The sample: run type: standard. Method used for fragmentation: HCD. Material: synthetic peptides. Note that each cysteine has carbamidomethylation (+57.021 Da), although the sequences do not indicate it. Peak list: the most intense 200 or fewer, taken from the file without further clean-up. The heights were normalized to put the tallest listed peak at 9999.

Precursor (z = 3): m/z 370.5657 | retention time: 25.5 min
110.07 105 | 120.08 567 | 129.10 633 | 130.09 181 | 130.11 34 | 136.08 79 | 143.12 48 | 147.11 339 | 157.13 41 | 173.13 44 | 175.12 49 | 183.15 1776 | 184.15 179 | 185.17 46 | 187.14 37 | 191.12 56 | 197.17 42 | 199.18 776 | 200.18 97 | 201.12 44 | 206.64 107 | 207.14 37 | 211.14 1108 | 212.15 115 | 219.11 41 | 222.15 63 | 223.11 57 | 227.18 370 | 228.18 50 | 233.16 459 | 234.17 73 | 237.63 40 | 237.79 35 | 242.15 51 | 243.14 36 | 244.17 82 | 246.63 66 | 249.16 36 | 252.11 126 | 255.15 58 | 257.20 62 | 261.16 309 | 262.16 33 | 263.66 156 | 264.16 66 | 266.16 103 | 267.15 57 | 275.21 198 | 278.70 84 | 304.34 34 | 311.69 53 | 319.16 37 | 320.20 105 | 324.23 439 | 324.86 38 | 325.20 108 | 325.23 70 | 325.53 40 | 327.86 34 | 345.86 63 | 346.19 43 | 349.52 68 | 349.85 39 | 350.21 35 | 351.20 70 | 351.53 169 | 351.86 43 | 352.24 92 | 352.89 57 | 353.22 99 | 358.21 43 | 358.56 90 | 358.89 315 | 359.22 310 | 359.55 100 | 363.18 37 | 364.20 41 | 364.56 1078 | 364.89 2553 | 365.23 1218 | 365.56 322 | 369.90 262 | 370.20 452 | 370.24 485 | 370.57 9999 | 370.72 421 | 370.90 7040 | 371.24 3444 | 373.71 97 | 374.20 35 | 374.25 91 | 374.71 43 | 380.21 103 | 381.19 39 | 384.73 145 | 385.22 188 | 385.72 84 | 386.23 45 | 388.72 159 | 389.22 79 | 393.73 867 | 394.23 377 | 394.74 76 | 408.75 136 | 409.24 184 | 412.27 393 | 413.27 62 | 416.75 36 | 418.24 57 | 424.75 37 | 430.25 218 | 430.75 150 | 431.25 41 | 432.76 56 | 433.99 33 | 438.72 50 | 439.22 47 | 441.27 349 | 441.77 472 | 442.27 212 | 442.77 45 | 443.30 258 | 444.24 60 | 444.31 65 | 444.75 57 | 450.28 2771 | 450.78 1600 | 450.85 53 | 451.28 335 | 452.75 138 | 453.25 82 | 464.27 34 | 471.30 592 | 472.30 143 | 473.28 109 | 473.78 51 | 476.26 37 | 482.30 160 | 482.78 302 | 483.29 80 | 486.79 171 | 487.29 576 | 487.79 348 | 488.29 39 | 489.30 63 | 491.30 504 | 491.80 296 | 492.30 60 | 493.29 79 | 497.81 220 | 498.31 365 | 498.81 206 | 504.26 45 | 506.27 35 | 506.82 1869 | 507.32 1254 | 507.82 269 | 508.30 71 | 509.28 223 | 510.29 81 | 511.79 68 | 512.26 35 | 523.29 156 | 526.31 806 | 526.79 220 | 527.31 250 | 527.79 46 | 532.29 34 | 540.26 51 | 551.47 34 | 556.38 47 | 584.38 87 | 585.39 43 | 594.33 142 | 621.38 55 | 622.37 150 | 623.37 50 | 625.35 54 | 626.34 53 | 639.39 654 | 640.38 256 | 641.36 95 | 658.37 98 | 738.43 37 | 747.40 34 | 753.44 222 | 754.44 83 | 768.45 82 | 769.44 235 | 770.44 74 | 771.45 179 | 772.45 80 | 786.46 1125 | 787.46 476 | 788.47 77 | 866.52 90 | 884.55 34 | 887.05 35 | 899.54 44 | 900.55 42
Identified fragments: 110.07: imm. H, 120.08: imm. F, 129.10: y1-H2O+, 130.09: y1-NH3+, 130.11: y1-H2O+ isotope, 147.11: y1+, 183.15: a2+, 184.15: a2+ isotope, 199.18: int(LI-CO), 200.18: int(LI-CO) isotope, 206.64: y3++, 207.14: y3++ isotope, 211.14: b2+, 212.15: b2+ isotope, 227.18: int(LI), 228.18: int(LI) isotope, 233.16: int(IF-CO), 234.17: int(IF-CO) isotope, 252.11: int(NH), 255.15: y4-NH3++, 257.20: y2-H2O+, 261.16: int(IF), 262.16: int(IF) isotope, 263.66: y4++, 264.16: y4++ isotope, 266.16: int(HK), 275.21: y2+, 311.69: y5-NH3++, 320.20: y5++, 324.23: b3+, 325.23: b3+ isotope, 364.56: prec-H2O+++, 364.89: prec-NH3+++, 365.23: prec-NH3+++ isotope, 365.56: prec-NH3+++ 2nd isotope, 370.57: prec+++, 370.90: prec+++ isotope, 371.24: prec+++ 2nd isotope, 374.25: int(LIF), 380.21: int(NHK), 385.22: y6-NH3++, 385.72: y6-NH3++ isotope, 393.73: y6++, 394.23: y6++ isotope, 394.74: y6++ 2nd isotope, 409.24: b7-H2O++, 412.27: y3+, 413.27: y3+ isotope, 418.24: b7++, 441.77: y7-NH3++, 442.27: y7-NH3++ isotope, 442.77: y7-NH3++ 2nd isotope, 443.30: a4+, 444.31: a4+ isotope, 450.28: y7++, 450.78: y7++ isotope, 451.28: y7++ 2nd isotope, 471.30: b4+, 472.30: b4+ isotope, 473.28: b8-H2O++, 473.78: b8-H2O++ isotope, 482.30: b8++, 488.29: int(IFIN), 493.29: int(INHK), 506.82: y8++, 507.32: y8++ isotope, 507.82: y8++ 2nd isotope, 508.30: y4-H2O+, 509.28: y4-NH3+, 510.29: y4-NH3+ isotope, 512.26: int(FINH), 526.31: y4+, 527.31: y4+ isotope, 556.38: a5+, 584.38: b5+, 585.39: b5+ isotope, 622.37: y5-NH3+, 623.37: y5-NH3+ isotope, 639.39: y5+, 769.44: y6-NH3+, 770.44: y6-NH3+ isotope, 786.46: y6+, 787.46: y6+ isotope, 788.47: y6+ 2nd isotope, 899.54: y7+, 900.55: y7+ isotope
Likeliest peptide: PLIFINHKK
ID confidence: high, 99%
Could also be: none found
Theoretical neutral mass: 1108.6757 Da | Explained intensity: 81% | Observed mass: 1108.675 Da